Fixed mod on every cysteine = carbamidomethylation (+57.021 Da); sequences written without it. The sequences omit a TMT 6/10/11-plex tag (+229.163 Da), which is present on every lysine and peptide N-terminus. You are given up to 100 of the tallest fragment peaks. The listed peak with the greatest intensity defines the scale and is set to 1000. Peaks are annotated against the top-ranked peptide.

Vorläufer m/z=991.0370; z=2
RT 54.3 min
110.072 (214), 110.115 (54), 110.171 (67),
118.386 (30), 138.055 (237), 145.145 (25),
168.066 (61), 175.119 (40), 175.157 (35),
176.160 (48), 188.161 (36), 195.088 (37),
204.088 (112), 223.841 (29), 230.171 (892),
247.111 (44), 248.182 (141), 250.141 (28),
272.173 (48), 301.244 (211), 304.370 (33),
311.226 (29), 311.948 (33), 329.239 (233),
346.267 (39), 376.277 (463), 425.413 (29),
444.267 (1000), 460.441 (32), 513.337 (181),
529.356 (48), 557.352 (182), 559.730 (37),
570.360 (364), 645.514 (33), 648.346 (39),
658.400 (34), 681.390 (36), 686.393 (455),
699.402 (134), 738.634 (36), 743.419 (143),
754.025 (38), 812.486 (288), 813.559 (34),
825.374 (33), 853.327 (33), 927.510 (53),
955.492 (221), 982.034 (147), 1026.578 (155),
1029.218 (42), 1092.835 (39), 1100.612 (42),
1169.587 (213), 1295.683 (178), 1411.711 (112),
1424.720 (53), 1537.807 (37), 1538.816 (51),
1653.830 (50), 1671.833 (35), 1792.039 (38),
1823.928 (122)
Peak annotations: 376.28 -> y1 | 513.34 -> y2 | 570.36 -> y3 | 699.40 -> y4 | 812.49 -> y5 | 927.51 -> y6 | 1026.58 -> y7 | 1295.68 -> y10 | 648.35 -> y10++ | 1424.72 -> y11 | 1537.81 -> y12 | 329.24 -> b1 | 444.27 -> b2 | 557.35 -> b3 | 686.39 -> b4 | 743.42 -> b5 | 955.49 -> b7 | 1169.59 -> b9 | 1411.71 -> b11 | 681.39 -> y4-H2O | 301.24 -> a1 | 529.36 -> a3 | 658.40 -> a4 | 982.03 -> precursor-H2O++ | 195.09 -> GH internal | 110.07 -> H immonium | 230.17 -> intact tag | 1538.82 -> y12 iso1
Call: VDIEGPDVDIEGHK
P(correct): 99%
PTMs: only the fixed ones; Theoretical neutral mass: 1980.0570 Da; Mass error: +1.3 ppm; Bond coverage: 12 of 13; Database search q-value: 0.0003; Species: Oreochromis niloticus; Residues whose order the peaks leave open: P6-D7

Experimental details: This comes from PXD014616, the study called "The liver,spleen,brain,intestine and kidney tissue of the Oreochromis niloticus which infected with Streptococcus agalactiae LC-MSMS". The sample was sourced from Oreochromis niloticus niloticus. The digestion used trypsin. The spectra come from Q Exactive, and fragmentation was by HCD.